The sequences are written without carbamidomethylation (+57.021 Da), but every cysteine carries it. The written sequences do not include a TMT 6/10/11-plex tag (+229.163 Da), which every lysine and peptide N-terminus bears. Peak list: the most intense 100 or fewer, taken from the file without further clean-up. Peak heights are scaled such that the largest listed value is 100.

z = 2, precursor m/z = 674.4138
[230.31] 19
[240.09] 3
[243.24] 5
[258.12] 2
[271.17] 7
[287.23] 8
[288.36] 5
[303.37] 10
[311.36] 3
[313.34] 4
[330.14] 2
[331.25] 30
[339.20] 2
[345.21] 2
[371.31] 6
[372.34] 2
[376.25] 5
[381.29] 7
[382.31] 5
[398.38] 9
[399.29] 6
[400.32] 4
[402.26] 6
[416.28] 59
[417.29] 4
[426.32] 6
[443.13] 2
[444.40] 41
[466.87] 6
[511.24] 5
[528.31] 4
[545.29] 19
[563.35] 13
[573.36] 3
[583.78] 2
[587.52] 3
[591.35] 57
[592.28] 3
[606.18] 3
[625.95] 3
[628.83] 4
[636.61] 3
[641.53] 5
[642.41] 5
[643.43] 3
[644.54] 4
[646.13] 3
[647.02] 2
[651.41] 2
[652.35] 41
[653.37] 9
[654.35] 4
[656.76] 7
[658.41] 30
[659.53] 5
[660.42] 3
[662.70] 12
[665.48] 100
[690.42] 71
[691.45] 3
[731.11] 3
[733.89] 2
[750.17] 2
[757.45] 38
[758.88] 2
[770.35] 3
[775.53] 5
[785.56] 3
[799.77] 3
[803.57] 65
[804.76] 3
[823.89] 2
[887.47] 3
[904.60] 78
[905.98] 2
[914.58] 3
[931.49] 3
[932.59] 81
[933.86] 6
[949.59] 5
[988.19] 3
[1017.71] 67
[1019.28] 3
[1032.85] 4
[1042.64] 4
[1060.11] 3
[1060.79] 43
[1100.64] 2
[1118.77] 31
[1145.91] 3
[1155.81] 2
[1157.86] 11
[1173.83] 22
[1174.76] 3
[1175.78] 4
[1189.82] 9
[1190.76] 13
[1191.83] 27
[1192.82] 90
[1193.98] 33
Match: TLFVLEQLR - almost certain
Mods: only the fixed ones
Organism: Paratrimastix pyriformis
Observed mass: 1346.813 Da
Order not fixed by the main ion series: none
Marked peaks:
y4: 545.29
y5: 658.41
y6: 757.45
y7: 904.60
y8: 1017.71
b1: 331.25
b2: 444.40
b3: 591.35
b4: 690.42
b5: 803.57
b6: 932.59
b7: 1060.79
b8: 1173.83
y2-NH3: 271.17
y3-H2O: 398.38
y4-NH3: 528.31
y7-NH3: 887.47
b2-H2O: 426.32
b3-H2O: 573.36
b5-H2O: 785.56
b6-H2O: 914.58
b7-H2O: 1042.64
b8-H2O: 1155.81
a1: 303.37
a3: 563.35
a5: 775.53
y3 or a2: 416.28
precursor-H2O 2+: 665.48
b3 13C: 592.28
y5 13C: 659.53
b4 13C: 691.45
b5 13C: 804.76
b8 13C: 1174.76

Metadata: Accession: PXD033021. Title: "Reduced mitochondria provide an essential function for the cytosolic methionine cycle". The material is from Paratrimastix pyriformis. Recorded for this sample: material: cells; tmt channels: differential centrifugation subcellular fractions (LOPIT). Cleavage enzyme: trypsin. How were the spectra acquired? On Orbitrap Fusion, using CID. MS2 resolution: low (0.5 m/z tolerance).